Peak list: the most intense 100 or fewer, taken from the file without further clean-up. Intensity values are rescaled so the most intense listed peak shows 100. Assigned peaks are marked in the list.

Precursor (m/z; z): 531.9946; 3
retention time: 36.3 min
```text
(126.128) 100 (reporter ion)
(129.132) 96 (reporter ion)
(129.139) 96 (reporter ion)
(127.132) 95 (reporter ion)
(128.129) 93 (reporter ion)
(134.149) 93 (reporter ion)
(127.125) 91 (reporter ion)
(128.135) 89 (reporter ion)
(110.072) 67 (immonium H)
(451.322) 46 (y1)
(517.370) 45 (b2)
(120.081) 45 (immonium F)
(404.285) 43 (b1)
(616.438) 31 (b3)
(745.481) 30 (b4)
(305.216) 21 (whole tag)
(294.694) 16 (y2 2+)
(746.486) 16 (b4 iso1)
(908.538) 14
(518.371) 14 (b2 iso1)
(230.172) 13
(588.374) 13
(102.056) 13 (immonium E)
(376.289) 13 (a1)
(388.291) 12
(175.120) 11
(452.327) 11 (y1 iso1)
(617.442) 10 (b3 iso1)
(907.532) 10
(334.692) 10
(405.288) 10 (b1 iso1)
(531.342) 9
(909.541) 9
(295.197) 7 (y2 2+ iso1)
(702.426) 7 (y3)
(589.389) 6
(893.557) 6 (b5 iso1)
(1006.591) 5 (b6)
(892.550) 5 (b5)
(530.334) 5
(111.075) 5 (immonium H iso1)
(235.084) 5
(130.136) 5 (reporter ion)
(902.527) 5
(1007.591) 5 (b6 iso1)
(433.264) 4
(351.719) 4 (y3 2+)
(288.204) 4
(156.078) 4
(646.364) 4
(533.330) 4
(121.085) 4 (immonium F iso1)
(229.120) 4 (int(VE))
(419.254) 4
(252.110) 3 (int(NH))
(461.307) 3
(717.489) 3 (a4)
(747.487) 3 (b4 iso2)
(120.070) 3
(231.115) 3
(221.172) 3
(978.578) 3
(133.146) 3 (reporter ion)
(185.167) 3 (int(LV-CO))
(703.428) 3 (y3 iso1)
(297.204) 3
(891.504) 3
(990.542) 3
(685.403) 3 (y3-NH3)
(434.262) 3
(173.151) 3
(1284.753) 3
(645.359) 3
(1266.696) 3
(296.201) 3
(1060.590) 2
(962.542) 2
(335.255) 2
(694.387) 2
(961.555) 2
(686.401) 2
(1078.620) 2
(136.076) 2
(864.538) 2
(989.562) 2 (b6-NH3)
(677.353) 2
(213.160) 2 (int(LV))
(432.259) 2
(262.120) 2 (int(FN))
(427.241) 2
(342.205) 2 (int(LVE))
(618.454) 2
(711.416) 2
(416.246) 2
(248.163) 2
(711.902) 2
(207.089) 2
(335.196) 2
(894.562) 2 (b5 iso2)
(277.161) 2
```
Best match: (+304.21)-VLVEFNHK(+304.21)
Conf.: near certain, 99%
Molecular formula: C62[13C]14H122N14[15N]4O18; Precursor error: +5.3 ppm; Backbone bonds with an ion: 7 of 7; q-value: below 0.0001; Protein: COMM domain-containing protein 10 (Commd10, Q8JZY2); Protein's organism: Mus musculus; Observed mass: 1592.962 Da; Order not shown by the fragments: none

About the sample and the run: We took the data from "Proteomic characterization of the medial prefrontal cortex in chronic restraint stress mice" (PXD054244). Sample origin: Mus musculus. The sample: material: medial prefrontal cortex. The sample was digested using trypsin. Measured on Orbitrap Fusion Lumos.